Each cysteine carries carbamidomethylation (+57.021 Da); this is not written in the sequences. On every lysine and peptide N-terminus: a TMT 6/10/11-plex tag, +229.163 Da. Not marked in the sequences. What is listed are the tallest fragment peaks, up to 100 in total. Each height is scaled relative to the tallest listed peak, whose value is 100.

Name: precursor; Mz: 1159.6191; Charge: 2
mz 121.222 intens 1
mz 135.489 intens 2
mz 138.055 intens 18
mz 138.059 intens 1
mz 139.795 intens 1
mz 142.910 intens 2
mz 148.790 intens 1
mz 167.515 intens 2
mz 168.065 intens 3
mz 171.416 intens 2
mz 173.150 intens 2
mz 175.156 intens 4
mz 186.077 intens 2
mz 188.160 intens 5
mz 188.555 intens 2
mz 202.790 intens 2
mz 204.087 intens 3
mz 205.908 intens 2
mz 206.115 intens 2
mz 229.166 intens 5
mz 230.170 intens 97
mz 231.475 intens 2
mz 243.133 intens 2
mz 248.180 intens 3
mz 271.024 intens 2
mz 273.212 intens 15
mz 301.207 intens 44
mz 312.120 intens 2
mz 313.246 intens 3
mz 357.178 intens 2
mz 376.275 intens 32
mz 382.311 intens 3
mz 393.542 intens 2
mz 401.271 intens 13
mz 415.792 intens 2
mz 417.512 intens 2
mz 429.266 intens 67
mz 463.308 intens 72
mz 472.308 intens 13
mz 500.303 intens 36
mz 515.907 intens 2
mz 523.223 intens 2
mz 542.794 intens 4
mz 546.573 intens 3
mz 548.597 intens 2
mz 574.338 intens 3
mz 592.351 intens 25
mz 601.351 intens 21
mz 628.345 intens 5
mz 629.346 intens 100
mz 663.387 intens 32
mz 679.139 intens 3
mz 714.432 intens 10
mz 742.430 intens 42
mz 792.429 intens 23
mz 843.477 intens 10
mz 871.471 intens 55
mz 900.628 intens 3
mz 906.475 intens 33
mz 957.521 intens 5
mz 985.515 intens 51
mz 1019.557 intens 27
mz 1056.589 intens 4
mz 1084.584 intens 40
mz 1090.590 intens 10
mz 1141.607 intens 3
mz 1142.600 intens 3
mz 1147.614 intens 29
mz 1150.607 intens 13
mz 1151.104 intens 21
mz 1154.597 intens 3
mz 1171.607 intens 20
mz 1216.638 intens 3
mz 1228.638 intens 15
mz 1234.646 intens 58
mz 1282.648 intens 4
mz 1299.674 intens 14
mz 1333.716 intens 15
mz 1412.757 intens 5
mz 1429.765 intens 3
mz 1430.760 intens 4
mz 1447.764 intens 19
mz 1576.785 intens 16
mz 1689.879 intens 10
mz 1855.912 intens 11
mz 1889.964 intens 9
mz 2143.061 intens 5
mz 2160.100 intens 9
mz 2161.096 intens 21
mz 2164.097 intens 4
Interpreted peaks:
y1: 376.275
y2: 463.308
y3: 592.351
y4: 663.387
y5: 792.429
y6: 906.475
y7: 1019.557
y8: 1090.590
y9: 1147.614
y10: 1234.646
y11: 1333.716
y12: 1447.764
y14: 1689.879
y16: 1889.964
b1: 301.207
b2: 429.266
b3: 500.303
b4: 629.346
b5: 742.430
b6: 871.471
b7: 985.515
b8: 1084.584
b9: 1171.607
b10: 1228.638
b11: 1299.674
b12: 1412.757
b16: 1855.912
y3-H2O: 574.338
y10-H2O: 1216.638
b9-NH3: 1154.597
b11-NH3: 1282.648
a1: 273.212
a2: 401.271
a3: 472.308
a4: 601.351
a5: 714.432
a6: 843.477
a7: 957.521
a8: 1056.589
precursor-H2O++: 1150.607
precursor-NH3++: 1151.104
internal EL: 243.133
internal LEN: 357.178
intact tag: 230.170
Leading candidate: AQAELENVSGALNEAESK
Estimated confidence: 99%
Molecular formula: C92[13C]8H166N24[15N]2O36
Monoisotopic mass: 2317.2167 Da
Precursor error: +3.0 ppm
Explained intensity: 87%
Bonds covered: 17 of 17
Protein match: Myosin-14 (MYH14, Q7Z406)
Precursor neutral mass: 2317.224 Da
Residues the ladder does not order: none

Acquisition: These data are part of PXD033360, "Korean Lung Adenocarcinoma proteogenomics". Origin (species): Homo sapiens. Sample conditions: material: lung tissue; clinical group: never-smoker lung adenocarcinoma without EGFR or ALK alteration; extract: tryptic peptides, high-pH reversed-phase fraction, global proteome; fraction: 17. The digest was prepared with trypsin. The instrument in this experiment was Q Exactive; ions were fragmented by HCD.